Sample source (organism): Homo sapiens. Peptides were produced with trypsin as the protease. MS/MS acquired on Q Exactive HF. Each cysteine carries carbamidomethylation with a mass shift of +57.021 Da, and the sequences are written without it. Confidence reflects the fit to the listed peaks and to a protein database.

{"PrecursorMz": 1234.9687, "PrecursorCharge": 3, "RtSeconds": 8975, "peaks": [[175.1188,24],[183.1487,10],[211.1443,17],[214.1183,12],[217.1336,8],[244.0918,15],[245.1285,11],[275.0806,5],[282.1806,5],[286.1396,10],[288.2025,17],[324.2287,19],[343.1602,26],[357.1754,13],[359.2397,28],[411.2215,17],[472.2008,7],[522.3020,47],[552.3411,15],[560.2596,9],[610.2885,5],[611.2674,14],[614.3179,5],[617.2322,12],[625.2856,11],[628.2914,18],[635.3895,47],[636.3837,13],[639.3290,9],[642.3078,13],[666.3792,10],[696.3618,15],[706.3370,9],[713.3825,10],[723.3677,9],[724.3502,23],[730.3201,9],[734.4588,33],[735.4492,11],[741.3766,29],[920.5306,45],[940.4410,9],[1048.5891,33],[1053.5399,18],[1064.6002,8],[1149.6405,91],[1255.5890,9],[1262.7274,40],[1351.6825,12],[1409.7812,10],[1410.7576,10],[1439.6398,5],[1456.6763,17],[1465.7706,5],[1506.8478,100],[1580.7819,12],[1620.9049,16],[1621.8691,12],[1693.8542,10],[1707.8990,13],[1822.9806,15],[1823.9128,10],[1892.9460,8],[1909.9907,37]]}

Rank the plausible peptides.
VNELDGIPLILDNCNISDSNPFLTQWVIYAIR (0.99)

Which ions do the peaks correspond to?
y1+ 175.1188 | internal IP-CO 183.1487 | internal IP 211.1443 | b2+ 214.1183 | internal PF-CO 217.1336 | internal NE 244.0918 | internal PF 245.1285 | internal NC 275.0806 | internal LDG 286.1396 | y2+ 288.2025 | internal IPL 324.2287 | b3+ 343.1602 | internal NEL 357.1754 | y3+ 359.2397 | internal NELD 472.2008 | y4+ 522.3020 | internal PLILD 552.3411 | b6-H2O+ 610.2885 | b6-NH3+ 611.2674 | b6+ 628.2914 | y5+ 635.3895 | internal PLILDN 666.3792 | a7+ 713.3825 | b7-H2O+ 723.3677 | b7-NH3+ 724.3502 | y6+ 734.4588 | b7+ 741.3766 | y7+ 920.5306 | y8+ 1048.5891 | b10+ 1064.6002 | y9+ 1149.6405 | y10+ 1262.7274 | y11+ 1409.7812 | y12+ 1506.8478 | y13+ 1620.9049 | y14+ 1707.8990 | y16-NH3+ 1892.9460 | y16+ 1909.9907

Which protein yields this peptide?
Ataxin-10 (ATXN10, Q9UBB4), residues 392 to 423.